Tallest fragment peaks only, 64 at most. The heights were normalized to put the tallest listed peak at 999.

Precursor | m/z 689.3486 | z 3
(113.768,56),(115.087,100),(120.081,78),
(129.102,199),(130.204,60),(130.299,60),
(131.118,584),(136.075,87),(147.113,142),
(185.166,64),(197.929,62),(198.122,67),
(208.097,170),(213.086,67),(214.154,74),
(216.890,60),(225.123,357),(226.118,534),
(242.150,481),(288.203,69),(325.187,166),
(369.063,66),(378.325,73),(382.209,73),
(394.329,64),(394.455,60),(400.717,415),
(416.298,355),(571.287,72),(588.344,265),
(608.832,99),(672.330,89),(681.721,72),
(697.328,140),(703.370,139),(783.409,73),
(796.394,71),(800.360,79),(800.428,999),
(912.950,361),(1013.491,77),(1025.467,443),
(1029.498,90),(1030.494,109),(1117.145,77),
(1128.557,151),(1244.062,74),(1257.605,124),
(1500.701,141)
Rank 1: LQPQVGWEVNDPDGDLRK (0.99)
PTMs: none | Error: +0.5 ppm | Intensity explained: 66% | Bond coverage: 10 of 17 | Source protein: Catalase-peroxidase (katG, P9WIE5) | Species: Mycobacterium tuberculosis | Order not fixed by the main ion series: L1-Q2, P3-V5, G6-W7, N10-D11, G14-D15, L16-R17
Peak identities: y7 at 800.428; QP internal at 226.118; b2 at 242.150; y7^2 at 400.717; y16^2 at 912.950; b2-17 at 225.123; y3 at 416.298; y5 at 588.344; y1-18 at 129.102; PQV internal at 325.187; y10 at 1128.557; y1 at 147.113; y13 at 1500.701; PQVGWE internal at 697.328; y6 at 703.370; y11 at 1257.605; y9 M+1 at 1030.494; y9 at 1029.498; a2 at 214.154; y7-17 at 783.409; PQVG internal at 382.209; DP internal at 213.086; QP-28 internal at 198.122

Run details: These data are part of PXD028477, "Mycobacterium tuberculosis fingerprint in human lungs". The study's record names Homo sapiens and Mycobacterium tuberculosis H37Rv. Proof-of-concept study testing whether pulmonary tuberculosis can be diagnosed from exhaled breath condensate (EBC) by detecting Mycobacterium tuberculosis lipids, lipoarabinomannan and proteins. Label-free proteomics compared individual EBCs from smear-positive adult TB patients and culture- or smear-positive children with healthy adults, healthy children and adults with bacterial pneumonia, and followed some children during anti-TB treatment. The sample: material: exhaled breath condensate; extract: total protein, trypsin digest. Cleaved with trypsin. The instrument in this experiment was Q Exactive HF-X.